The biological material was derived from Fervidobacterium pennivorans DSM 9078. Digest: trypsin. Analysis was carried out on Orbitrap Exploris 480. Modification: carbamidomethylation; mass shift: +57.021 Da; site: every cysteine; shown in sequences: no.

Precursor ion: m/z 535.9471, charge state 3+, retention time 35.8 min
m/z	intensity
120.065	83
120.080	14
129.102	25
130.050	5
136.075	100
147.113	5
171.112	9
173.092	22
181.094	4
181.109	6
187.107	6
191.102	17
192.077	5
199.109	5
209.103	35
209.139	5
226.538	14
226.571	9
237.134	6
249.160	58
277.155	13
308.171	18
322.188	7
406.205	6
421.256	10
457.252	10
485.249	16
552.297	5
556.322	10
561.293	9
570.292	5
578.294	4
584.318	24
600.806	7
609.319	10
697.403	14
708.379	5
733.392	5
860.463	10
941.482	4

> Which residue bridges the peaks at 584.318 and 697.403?
The gap amounts to 113.085; the matching residue is leucine or isoleucine (L/I) at residue mass 113.084.

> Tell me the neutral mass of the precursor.
1604.819 Da, the result of (m/z minus 1.00728) times 3.

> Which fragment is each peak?
120.065 [y1+ +T]; 191.102 [y2+ +A]; 561.293 [y10++]; 277.155 [b2+ +YI]; 485.249 [b4+ +AH]; 584.318 [b5+ +V]; 697.403 [b6+ +I]; 860.463 [b7+ +Y]; 552.297 [b9++ +KD]; 609.319 [b10++ +N]; 173.092 [y2-H2O+]; 600.806 [b10-NH3++]; 249.160 [a2+]; 457.252 [a4+]; 556.322 [a5+]; 171.112 [PT-CO internal]; 181.109 [AH-CO internal]; 199.109 [PT internal]; 209.103 [AH internal]; 209.139 [HV-CO internal]; 237.134 [HV internal]; 308.171 [AHV internal]; 322.188 [IAH internal]; 421.256 [IAHV internal]; 136.075 [immonium Y]

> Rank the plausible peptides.
YIAHVIYKDNPTAT
Confidence: 99%